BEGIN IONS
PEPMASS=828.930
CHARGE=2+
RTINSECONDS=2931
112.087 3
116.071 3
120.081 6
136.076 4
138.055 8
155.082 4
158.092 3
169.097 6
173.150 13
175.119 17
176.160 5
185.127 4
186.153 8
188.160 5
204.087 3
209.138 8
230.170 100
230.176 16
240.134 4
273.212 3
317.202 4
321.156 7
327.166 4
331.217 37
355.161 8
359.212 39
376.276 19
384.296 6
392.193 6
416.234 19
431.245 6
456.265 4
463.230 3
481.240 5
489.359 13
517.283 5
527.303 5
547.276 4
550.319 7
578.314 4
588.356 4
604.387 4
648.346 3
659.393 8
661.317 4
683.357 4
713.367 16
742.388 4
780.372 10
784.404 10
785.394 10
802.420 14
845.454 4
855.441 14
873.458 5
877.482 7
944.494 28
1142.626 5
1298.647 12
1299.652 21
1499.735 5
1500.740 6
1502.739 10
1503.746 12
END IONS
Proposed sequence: (+229.16)-EPAADAAPGPSAAFR
Certainty: 99%
Modified residues: a TMT 6/10/11-plex tag on the N-terminus; Backbone bonds with an ion: 8 of 14; Source protein: General transcription factor 3C polypeptide 4 (GTF3C4, Q9UKN8); Measured neutral mass: 1655.845 Da
What each peak is: 230.170 cleaved tag; 359.212 b1; 331.217 a1; 944.494 y10; 175.119 y1; 713.367 b5; 802.420 y8; 855.441 b7; 1298.647 y14; 785.394 y8-NH3; 784.404 b6; 355.161 int(PAAD); 120.081 imm. F; 873.458 y9; 481.240 int(PGPSAA); 527.303 b3; 327.166 int(PSAA); 456.265 b2; 240.134 int(PAA); 112.087 imm. R-NH3; 648.346 y6; 158.092 y1-NH3

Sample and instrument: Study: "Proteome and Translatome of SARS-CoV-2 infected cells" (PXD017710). The sample was prepared from Homo sapiens. Sample conditions: run type: fraction series; material: cells; fraction: 2. The peptides come from proteins digested with trypsin. Precursors were fragmented using HCD; instrument: Q Exactive HF.